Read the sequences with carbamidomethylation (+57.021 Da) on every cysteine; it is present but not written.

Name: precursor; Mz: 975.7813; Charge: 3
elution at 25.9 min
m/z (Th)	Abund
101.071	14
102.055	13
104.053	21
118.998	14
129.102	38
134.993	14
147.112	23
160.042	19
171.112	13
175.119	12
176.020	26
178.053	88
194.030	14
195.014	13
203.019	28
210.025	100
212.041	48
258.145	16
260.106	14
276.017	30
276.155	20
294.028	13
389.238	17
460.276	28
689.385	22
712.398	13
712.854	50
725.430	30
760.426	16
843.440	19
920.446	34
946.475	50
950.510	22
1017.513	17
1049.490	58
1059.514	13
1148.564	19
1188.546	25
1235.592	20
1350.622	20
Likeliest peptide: AVIKNADMSEEMQQDSVECATQALEK, 99%
PTMs: only the fixed ones; Calculated mass: 2924.3202 Da; Explained intensity: 43%; Backbone bonds with an ion: 16 of 25; Protein match: Dynein light chain 1, cytoplasmic (Dynll1, P63168)
Ion assignments:
  101.07 immonium Q
  102.06 immonium E
  104.05 immonium M
  129.10 y1-H2O
  147.11 y1
  171.11 b2
  258.15 y2-H2O
  276.16 y2
  389.24 y3
  460.28 y4
  689.39 y6
  712.40 b7
  760.43 y7
  843.44 b8
  920.45 y8
  1049.49 y9
  1059.51 b10
  1148.56 y10
  1188.55 b11
  1235.59 y11
  1350.62 y12

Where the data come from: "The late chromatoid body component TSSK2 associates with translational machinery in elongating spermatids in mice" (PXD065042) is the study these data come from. Derived from Mus musculus. Experimental condition: strain: C57BL/6; material: testis lysate; treatment: anti-TSSK2 immunoprecipitation; extract: co-immunoprecipitation on Protein G beads. enzyme=trypsin. Run on Q Exactive HF, fragmented with HCD.